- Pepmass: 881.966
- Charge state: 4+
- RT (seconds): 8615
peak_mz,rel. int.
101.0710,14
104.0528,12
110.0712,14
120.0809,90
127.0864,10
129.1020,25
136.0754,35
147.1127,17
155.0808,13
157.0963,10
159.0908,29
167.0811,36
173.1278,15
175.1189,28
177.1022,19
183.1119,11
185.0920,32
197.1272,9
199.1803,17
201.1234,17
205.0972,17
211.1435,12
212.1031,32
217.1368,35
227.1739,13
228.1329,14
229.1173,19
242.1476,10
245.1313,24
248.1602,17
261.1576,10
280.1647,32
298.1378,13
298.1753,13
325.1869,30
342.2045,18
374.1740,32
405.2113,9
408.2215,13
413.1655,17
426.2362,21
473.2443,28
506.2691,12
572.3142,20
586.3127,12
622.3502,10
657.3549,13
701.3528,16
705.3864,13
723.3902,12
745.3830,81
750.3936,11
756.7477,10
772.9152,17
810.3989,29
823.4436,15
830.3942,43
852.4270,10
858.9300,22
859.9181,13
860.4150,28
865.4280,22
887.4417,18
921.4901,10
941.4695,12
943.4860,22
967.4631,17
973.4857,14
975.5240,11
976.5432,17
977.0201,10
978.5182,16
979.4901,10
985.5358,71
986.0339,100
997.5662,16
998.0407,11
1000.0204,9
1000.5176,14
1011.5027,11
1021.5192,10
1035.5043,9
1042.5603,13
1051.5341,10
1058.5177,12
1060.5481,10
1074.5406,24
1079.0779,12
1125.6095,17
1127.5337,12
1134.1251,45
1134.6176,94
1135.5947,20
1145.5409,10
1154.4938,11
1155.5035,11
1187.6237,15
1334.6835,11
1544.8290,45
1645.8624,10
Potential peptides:
- MIEVVEEIDSIPSLPNLTPLFITIDPERDTK [99%]
PTMs: none
Elemental formula: C158H258N36O52S
Protein: Protein SCO1 homolog, mitochondrial (Sco1, Q5SUC9)
Order taken from the database: M1-I2, P12-L14, P15-L17, P19-L20, P26-D29
Interpreted peaks:
immonium M: 104.0528
immonium F: 120.0809
y1-H2O: 129.1020
y1: 147.1127
a2: 217.1368
b2: 245.1313
y2: 248.1602
int SIP-H2O: 280.1647
int SIP: 298.1753
int LPN: 325.1869
int IEV: 342.2045
b3: 374.1740
int PNLT: 426.2362
b4: 473.2443
b5: 572.3142
y17 3+: 657.3549
b6: 701.3528
y6: 745.3830
y13 2+: 772.9152
y14 2+: 823.4436
b7: 830.3942
y7: 860.4150
b8: 943.4860
y8: 973.4857
y17-H2O 2+: 976.5432
y17-NH3 2+: 977.0201
y17 2+: 985.5358
y17 2+ isotope: 986.0339
b9: 1058.5177
y9: 1074.5406
y20-NH3 2+: 1125.6095
b10-H2O: 1127.5337
y20 2+: 1134.1251
y20 2+ isotope: 1134.6176
b10: 1145.5409
y10: 1187.6237
y11: 1334.6835
y13: 1544.8290
y14: 1645.8624

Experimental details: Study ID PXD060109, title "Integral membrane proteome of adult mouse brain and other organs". The sample derives from Mus musculus. Membrane preparations extracted with 100 mM Na2CO3 pH 11, pellets solubilized in ComplexioLyte91, short SDS-PAGE, in-gel tryptic digestion; nanoLC C18 reversed-phase, LTQ Orbitrap XL (also Q Exactive HF-X), label-free quantification. Recorded for this sample: genotype: wild type; material: lung; extract: integral membrane fraction (carbonate-extracted); time: adult. Proteins were digested with trypsin.